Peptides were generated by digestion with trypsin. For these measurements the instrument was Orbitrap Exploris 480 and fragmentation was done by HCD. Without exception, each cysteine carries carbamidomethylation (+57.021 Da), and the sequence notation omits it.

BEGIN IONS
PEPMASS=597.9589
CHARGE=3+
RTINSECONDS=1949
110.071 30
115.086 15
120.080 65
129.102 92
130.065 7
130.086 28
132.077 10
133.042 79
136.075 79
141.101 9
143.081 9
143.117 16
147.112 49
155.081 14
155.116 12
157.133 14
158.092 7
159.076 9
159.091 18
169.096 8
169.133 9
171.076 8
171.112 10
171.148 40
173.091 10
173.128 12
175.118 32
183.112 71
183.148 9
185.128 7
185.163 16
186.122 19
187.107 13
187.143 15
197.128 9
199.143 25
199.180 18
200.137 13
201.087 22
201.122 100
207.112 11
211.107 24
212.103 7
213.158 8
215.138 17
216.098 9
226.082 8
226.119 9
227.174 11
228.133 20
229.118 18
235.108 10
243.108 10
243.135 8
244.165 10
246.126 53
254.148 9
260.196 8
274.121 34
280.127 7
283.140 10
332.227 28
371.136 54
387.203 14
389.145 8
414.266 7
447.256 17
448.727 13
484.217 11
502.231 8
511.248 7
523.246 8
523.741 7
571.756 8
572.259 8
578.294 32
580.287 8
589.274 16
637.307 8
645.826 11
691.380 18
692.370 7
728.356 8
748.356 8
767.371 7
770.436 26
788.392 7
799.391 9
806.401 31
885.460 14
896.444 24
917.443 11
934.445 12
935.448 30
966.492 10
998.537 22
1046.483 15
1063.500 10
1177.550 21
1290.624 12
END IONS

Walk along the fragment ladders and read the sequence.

Neutral mass 1790.855 Da (precursor m/z 597.9589, 3+).

y series, read from the C-terminus, beginning at water plus a proton (19.018):
y1 147.112: +128.094 = K
y3 332.227: +185.115 = a gap (could be G + K, in either order)
y4 447.256: +115.029 = D
y5 578.294: +131.038 = M
y6 691.380: +113.086 = L/I
y7 806.401: +115.021 = D
y8 935.448: +129.047 = E
y9 1063.500: +128.052 = Q
y10 1177.550: +114.050 = N
y11 1290.624: +113.074 = L/I
Beyond the last y ion, up to the whole peptide (MH+): 501.24 = a gap, left open

Here is the b series, read from the N-terminus and starting from a proton (1.007):
b2 229.118: +228.111 = a gap (could be D + L/I, or E + V, or M + P, in either order)
b3 389.145: +160.027 = C(+57.02)
b4 502.231: +113.086 = L/I

Sequence with mass gaps: [228.111]CLLNQEDLMD[185.115]K. Read L as L or I.

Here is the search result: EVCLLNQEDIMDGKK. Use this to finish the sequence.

228.111: EV, 228.111 by calculation
185.115: GK, 185.116 by calculation
Whole peptide: calculated 1790.854 Da, measured 1790.855.

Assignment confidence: 99%
Peaks accounted for:
y1 147.112
y3 332.227
y4 447.256
y5 578.294
y6 691.380
y7 806.401
y8 935.448
y9 1063.500
y10 1177.550
y10^2 589.274
y11 1290.624
y11^2 645.826
b2 229.118
b3 389.145
b4 502.231
y1-18 129.102
y1-17 130.086
y7-18 788.392
y8-18 917.443
y9-17 1046.483
y9-18^2 523.246
y9-17^2 523.741
y11-17^2 637.307
b2-18 211.107
b3-18 371.136
b4-18 484.217
a2 201.122
internal-CLL 387.203
imm. C(cam) 133.042